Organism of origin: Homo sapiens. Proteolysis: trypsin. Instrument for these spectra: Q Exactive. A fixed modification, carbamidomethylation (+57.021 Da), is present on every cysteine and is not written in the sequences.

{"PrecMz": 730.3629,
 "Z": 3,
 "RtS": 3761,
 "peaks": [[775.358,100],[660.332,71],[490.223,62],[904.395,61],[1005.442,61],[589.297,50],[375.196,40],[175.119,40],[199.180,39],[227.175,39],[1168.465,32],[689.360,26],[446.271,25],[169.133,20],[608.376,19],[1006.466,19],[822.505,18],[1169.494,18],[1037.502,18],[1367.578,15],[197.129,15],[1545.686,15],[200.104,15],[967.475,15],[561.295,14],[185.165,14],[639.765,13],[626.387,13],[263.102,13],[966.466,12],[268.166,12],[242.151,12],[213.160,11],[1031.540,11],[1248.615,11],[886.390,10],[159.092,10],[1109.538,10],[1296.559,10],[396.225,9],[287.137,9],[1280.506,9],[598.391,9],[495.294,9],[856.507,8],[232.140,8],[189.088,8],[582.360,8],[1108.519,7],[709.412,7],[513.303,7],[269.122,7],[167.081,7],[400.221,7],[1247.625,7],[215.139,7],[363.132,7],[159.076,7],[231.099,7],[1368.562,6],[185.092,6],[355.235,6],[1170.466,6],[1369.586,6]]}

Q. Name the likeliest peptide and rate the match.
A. ILLQGTPVAQM[+31.9898]TEDAVDAER [good, 90%]

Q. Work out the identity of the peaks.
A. y7+ 775.358; y6+ 660.332; y4+ 490.223; y8+ 904.395; y9+ 1005.442; y5+ 589.297; y3+ 375.196; y1+ 175.119; a2+ 199.180; b2+ 227.175; y10+ 1168.465; internal PV-CO 169.133; b6-H2O+ 608.376; b8+ 822.505; y12+ 1367.578; internal PV 197.129; y14-H2O+ 1545.686; internal AQ 200.104; y11-H2O++ 639.765; b6+ 626.387; internal PVA 268.166; internal LQ 242.151; y8-H2O+ 886.390; y11+ 1296.559; internal PVAQ 396.225; y2-NH3+ 287.137; a6+ 598.391; internal LQGT 400.221; internal AQM[+31.9898] 363.132; internal GT 159.076; internal TE 231.099; internal LLQ 355.235

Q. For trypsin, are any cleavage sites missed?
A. Count: 0.

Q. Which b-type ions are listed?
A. b2, b6 and b8.